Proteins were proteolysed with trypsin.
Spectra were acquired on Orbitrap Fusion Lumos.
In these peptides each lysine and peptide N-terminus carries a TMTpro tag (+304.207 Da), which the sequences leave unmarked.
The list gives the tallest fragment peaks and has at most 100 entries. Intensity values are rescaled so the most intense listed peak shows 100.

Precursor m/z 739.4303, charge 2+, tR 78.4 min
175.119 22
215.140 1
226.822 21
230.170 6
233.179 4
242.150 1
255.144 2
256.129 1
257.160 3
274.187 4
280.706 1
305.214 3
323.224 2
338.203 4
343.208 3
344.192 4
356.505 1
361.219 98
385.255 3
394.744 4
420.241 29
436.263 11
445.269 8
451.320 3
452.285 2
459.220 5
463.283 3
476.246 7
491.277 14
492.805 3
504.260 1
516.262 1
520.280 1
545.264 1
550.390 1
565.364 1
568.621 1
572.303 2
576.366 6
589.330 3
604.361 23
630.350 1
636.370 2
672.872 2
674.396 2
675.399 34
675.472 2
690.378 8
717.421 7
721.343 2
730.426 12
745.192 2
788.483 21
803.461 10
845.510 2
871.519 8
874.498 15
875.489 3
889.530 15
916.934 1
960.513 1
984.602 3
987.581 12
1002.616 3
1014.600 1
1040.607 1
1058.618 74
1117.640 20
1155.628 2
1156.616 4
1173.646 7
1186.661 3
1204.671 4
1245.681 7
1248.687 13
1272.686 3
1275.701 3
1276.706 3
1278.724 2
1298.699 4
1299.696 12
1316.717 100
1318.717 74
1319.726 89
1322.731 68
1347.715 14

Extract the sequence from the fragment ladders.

Precursor m/z 739.4303 at 2+ works out to 1476.846 Da neutral mass.

y ladder, read from the C-terminal end, beginning with water plus a proton (19.018):
y1 175.119: +156.101 = R
y2 274.187: +99.068 = V
y3 361.219: +87.032 = S
y4 476.246: +115.027 = D
y5 589.330: +113.084 = L/I
y6 690.378: +101.048 = T
y7 803.461: +113.083 = L/I
y8 874.498: +71.037 = A
y9 987.581: +113.083 = L/I
y10 1058.618: +71.037 = A
Gap from the last y ion to MH+: 419.24 = D with the terminal +304.21

From a start of one proton (1.007), the b ions read from the N-terminal end:
b1 420.241: +419.234 = D with the terminal +304.21
b2 491.277: +71.036 = A
b3 604.361: +113.084 = L/I
b4 675.399: +71.038 = A
b5 788.483: +113.084 = L/I
b6 889.530: +101.047 = T
b7 1002.616: +113.086 = L/I
b8 1117.640: +115.024 = D
b9 1204.671: +87.031 = S
Subtracting water and the last b ion from MH+: 255.17 = a gap consistent with R + V

So the match is DALALTLDSVR, and its mass works out to 1476.847 Da. These steps cannot tell L from I.

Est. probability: 99%
Peak labels:
175.12	y(1)
274.19	y(2)
361.22	y(3)
476.25	y(4)
589.33	y(5)
690.38	y(6)
803.46	y(7)
874.50	y(8)
987.58	y(9)
1058.62	y(10)
420.24	b(1)
491.28	b(2)
604.36	b(3)
675.40	b(4)
788.48	b(5)
889.53	b(6)
1002.62	b(7)
1117.64	b(8)
1204.67	b(9)
257.16	y(2)-NH3
343.21	y(3)-H2O
344.19	y(3)-NH3
459.22	y(4)-NH3
572.30	y(5)-NH3
1040.61	y(10)-H2O
871.52	b(6)-H2O
984.60	b(7)-H2O
1186.66	b(9)-H2O
463.28	a(2)
576.37	a(3)
730.43	p-H2O++
215.14	internal LT
305.21	tag ion